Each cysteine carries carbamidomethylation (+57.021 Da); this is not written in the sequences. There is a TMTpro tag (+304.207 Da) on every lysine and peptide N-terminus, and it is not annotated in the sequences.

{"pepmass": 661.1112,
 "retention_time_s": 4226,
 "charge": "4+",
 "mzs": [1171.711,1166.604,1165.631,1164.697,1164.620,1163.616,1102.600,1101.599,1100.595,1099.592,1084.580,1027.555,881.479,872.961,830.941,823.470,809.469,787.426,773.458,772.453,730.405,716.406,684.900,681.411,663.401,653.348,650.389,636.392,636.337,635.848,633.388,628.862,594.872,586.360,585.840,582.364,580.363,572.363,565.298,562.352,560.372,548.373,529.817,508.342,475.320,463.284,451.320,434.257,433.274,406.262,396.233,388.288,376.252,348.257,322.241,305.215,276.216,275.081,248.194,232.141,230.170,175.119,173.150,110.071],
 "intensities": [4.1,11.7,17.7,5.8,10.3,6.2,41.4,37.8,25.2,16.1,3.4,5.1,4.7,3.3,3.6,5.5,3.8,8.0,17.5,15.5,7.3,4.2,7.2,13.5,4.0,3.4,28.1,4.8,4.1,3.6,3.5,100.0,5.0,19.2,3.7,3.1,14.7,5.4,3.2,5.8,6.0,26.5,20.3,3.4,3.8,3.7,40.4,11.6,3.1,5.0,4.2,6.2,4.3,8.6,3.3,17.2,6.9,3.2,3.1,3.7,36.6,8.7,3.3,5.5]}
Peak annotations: 305.215 is cleaved tag, 396.233 is y4-H2O^2, 433.274 is b1, 451.320 is y1, 529.817 is b7^2, 562.352 is y2-H2O, 580.363 is y2, 586.360 is b8^2, 650.389 is b9^2, 663.401 is y3-H2O, 681.411 is y3, 730.405 is b10^2, 787.426 is b11^2, 809.469 is y4, 830.941 is b12^2, 1164.620 is y8-H2O, 1171.711 is b8
Likeliest peptide: QRPLTASLQCNSTAQTEK
Reliability: 99%
Mods: only the fixed ones
Mass error: +0.2 ppm
Intensity explained: 28%
Source protein: CGG triplet repeat-binding protein 1 (CGGBP1, Q9UFW8)
Location: 83-100
Protein's organism: Homo sapiens
Neutral mass: 2640.416 Da
Order taken from the database: R2-S7, T13-A14

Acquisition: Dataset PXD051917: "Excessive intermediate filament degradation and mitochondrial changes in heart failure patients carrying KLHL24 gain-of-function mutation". This sample is of Homo sapiens origin. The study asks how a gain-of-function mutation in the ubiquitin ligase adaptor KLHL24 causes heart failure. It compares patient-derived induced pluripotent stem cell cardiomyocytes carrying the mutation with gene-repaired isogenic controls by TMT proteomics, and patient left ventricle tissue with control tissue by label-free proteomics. The protease used was trypsin. Fragmentation by HCD; spectra measured on Orbitrap Exploris 480.